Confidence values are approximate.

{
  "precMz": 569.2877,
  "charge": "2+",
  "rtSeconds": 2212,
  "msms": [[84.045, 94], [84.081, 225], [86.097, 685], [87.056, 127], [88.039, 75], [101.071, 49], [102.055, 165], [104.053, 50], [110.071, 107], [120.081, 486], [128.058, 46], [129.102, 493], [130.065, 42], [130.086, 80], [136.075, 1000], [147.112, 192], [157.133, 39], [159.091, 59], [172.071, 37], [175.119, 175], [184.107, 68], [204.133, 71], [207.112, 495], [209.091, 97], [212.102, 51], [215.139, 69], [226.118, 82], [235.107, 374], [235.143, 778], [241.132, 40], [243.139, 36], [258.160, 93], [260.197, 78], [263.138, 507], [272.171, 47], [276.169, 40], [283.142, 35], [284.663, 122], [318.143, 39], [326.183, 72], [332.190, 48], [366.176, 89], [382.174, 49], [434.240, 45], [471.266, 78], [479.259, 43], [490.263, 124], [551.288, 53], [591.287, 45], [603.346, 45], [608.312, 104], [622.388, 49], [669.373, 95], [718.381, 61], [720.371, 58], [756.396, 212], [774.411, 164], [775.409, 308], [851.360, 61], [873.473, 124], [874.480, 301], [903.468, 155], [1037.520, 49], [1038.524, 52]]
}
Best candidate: AYFSTPPAQR
Estimated confidence: high
Modified residues: none; Calculated mass: 1136.5615 Da; Backbone bonds with an ion: 6 of 9; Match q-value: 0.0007; From protein: Cyanocobalamin reductase / alkylcobalamin dealkylase (MMACHC, Q9Y4U1); Residues: 221-230; Species: Homo sapiens; Precursor neutral mass: 1136.561 Da
Labelled peaks: imm(Q-17) (84.045), imm(Q) (101.071), imm(F) (120.081), imm(Y) (136.075), y(1) (175.119), a(2) (207.112), b(2) (235.107), y(5)^2 (284.663), y(6)-18^2 (326.183), b(3) (382.174), y(4) (471.266), y(5)-17 (551.288), y(6) (669.373), y(7) (756.396), y(8) (903.468)
Probable second peptide in the scan: VYVGNLGTGAGK/2 at m/z 568.31, with y(1) (147.112), y(2) (204.133), b(2) (263.138), y(4) (332.190), y(6) (490.263), y(7) (603.346), y(9) (774.411), y(10) (873.473)

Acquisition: The analysed material came from Homo sapiens. Conditions of this sample: strain: HEK293; material: cell lysate; extract: GFP-Trap affinity pull-down. Protein digestion was performed with trypsin. Instrument: Q Exactive HF-X; fragmentation: HCD.